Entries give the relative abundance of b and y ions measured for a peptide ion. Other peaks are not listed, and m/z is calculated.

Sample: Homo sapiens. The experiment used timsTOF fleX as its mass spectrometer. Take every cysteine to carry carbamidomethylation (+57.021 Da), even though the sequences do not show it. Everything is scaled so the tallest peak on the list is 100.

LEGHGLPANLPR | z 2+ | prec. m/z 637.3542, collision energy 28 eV
494.2358 100 b5
607.3198 98 b6
667.3886 94 y6
780.4727 86 y7
837.4941 74 y8
889.4526 63 b9
974.5530 77 y9
1002.5367 31 b10
1031.5745 78 y10

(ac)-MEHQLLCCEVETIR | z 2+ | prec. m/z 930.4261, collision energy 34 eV
389.2507 93 y3
440.1598 80 b3
568.2184 100 b4
681.3025 71 b5
794.3865 62 b6
906.4349 77 y7
1292.6337 20 y10

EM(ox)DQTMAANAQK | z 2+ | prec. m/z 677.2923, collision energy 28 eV
392.1122 82 b3
460.2514 12 y4
520.1708 82 b4
531.2885 55 y5
602.3256 68 y6
621.2184 100 b5
733.3661 95 y7
834.4138 65 y8
894.3332 41 b8
962.4724 86 y9
1008.3761 51 b9
1077.4994 55 y10

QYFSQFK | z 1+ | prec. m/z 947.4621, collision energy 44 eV
439.1976 27 b3
509.2718 44 y4
654.2882 63 b5
656.3402 100 y5
801.3566 39 b6
819.4036 22 y6